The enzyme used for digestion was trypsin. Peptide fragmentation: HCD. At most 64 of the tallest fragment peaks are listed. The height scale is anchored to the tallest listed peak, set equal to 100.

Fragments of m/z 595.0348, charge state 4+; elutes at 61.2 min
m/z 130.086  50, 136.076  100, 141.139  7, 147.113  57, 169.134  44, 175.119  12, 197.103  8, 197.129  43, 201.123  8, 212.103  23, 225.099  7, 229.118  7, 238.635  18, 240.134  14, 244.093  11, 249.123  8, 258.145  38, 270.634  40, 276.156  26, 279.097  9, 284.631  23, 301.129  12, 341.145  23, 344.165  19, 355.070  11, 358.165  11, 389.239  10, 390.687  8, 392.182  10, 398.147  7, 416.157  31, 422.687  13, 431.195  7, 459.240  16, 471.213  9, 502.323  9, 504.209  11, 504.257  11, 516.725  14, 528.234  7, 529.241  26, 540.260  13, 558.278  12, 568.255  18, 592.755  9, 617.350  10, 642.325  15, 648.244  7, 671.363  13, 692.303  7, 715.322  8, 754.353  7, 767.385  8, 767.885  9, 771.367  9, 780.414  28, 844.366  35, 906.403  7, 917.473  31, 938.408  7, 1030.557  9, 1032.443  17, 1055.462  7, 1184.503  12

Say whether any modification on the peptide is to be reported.
Yes (acetylation on the N-terminus).

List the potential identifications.
(+42.01)-VAMSHFEPNEYIHYDLLEK (0.99)

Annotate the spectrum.
147.11 -> y1, 276.16 -> y2, 389.24 -> y3, 502.32 -> y4, 617.35 -> y5, 780.41 -> y6, 917.47 -> y7, 459.24 -> y7^2, 1030.56 -> y8, 767.39 -> y12^2, 344.17 -> b3, 431.20 -> b4, 568.26 -> b5, 284.63 -> b5^2, 715.32 -> b6, 358.17 -> b6^2, 844.37 -> b7, 422.69 -> b7^2, 471.21 -> b8^2, 1055.46 -> b9, 528.23 -> b9^2, 1184.50 -> b10, 592.76 -> b10^2, 938.41 -> b15^2, 130.09 -> y1-17, 258.15 -> y2-18, 540.26 -> a5, 197.10 -> int SH-28, 201.12 -> int DL-28, 212.10 -> int PN, 225.10 -> int SH, 229.12 -> int DL, 244.09 -> int NE, 279.10 -> int YD, 301.13 -> int HY, 341.15 -> int EPN, 392.18 -> int YDL, 416.16 -> int HYD, 504.21 -> int PNEY, 529.24 -> int IHYD, 754.35 -> int PNEYIH, 136.08 -> imm(Y), 767.89 -> y12^2 iso1

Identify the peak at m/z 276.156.
m/z 276.156 is labelled y2, which refers to the last 2 residues (EK), charge 1+.

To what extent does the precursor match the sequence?
Using the theoretical m/z of 595.0347, one obtains an error of +0.2 ppm.

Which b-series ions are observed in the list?
b3, b4, b5, b6, b7, b8, b9, b10 and b15.